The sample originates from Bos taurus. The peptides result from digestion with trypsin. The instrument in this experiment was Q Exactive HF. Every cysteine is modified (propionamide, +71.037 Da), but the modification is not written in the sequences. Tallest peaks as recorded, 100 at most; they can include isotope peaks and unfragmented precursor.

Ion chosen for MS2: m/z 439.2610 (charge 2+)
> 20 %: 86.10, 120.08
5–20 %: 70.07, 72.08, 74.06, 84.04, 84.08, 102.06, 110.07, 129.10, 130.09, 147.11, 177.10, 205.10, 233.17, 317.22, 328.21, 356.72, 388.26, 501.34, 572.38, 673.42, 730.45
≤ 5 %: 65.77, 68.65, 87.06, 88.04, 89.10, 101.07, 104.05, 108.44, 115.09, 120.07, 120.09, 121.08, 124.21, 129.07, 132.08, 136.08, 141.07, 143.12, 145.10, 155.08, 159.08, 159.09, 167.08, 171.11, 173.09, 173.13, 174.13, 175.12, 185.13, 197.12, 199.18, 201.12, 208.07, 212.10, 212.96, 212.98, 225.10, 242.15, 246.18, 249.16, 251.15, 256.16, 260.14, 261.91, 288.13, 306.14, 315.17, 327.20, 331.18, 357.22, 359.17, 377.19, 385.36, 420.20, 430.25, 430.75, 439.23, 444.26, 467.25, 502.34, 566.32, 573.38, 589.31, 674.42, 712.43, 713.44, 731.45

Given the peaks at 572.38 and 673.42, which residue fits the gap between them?
Observed difference: 101.04. Matching residue: threonine (T). Residue mass: 101.05.

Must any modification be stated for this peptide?
Nope.

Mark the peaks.
147.11 y1
246.18 y2
317.22 y3
388.26 y4
501.34 y5
572.38 y6
673.42 y7
730.45 y8
205.10 b2
306.14 b3
129.10 y1-H2O
130.09 y1-NH3
328.21 y7-H2O^2
712.43 y8-H2O
356.72 y8-H2O^2
288.13 b3-H2O
359.17 b4-H2O
177.10 a2
430.25 prec-H2O^2
141.07 int GT-H2O
143.12 int AV-CO
145.10 int TA-CO
155.08 int TA-H2O
159.08 int GT
171.11 int AV
173.09 int TA
185.13 int AI
242.15 int AAV
256.16 int AIA
327.20 int AIAA
72.08 imm. V
74.06 imm. T
84.08 imm. K-NH3
86.10 imm. L/I
120.08 imm. F
121.08 imm. F+i
357.22 y8-H2O^2+i
430.75 prec-H2O^2+i
502.34 y5+i
573.38 y6+i
713.44 y8-H2O+i
731.45 y8+i

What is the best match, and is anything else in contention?
FGTAIAAVK
Estimated probability: 0.99
Other contenders: none in contention

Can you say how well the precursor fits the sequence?
The error is +0.6 ppm relative to the theoretical m/z of 439.2607.